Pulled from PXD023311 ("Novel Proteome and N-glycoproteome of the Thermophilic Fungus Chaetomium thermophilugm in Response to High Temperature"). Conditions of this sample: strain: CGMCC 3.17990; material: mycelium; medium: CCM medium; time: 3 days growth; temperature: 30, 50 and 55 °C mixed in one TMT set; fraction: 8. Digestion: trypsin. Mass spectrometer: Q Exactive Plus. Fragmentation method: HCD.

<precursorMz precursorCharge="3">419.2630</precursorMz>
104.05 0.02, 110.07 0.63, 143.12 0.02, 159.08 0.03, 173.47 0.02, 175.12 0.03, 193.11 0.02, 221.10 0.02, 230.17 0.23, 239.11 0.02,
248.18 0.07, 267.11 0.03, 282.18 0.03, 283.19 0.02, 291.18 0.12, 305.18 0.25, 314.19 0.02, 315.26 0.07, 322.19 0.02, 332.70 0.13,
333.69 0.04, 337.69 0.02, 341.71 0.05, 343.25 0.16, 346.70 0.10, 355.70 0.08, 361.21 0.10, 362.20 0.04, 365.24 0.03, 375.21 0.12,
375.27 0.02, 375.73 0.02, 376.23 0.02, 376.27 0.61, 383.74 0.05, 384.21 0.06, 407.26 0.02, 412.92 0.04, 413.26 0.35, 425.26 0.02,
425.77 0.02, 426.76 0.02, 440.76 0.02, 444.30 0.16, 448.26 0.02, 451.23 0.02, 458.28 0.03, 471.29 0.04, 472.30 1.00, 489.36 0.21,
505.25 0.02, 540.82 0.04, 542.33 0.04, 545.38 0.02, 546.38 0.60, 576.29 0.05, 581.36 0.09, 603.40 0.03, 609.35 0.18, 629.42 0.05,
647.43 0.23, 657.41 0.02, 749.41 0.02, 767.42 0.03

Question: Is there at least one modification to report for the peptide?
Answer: Yes; a TMT 6/10/11-plex tag on the N-terminus and a TMT 6/10/11-plex tag on K7.

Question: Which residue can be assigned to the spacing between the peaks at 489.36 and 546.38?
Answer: A difference of 57.02 is observed; it matches glycine (G), residue mass 57.02.

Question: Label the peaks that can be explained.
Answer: 376.27 = y1 +K[TMT6plex] | 489.36 = y2 +I | 546.38 = y3 +G | 647.43 = y4 +T | 343.25 = b1 +[TMT6plex]-L | 472.30 = b2 +E | 609.35 = b3 +H | 305.18 = b3++ | 355.70 = b4++ +T | 767.42 = b5 +G | 384.21 = b5++ | 440.76 = b6++ +I | 629.42 = y4-H2O | 383.74 = y5-H2O++ | 448.26 = y6-H2O++ | 346.70 = b4-H2O++ | 749.41 = b5-H2O | 375.21 = b5-H2O++ | 315.26 = a1 | 444.30 = a2 | 581.36 = a3 | 413.26 = p-H2O+++ | 159.08 = internal-TG | 221.10 = internal-HT-H2O | 239.11 = internal-HT | 267.11 = internal-EH | 110.07 = imm H | 230.17 = intact tag

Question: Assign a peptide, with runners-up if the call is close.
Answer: [TMT6plex]-LEHTGIK[TMT6plex] [near certain]

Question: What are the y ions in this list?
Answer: y1, y2, y3 and y4.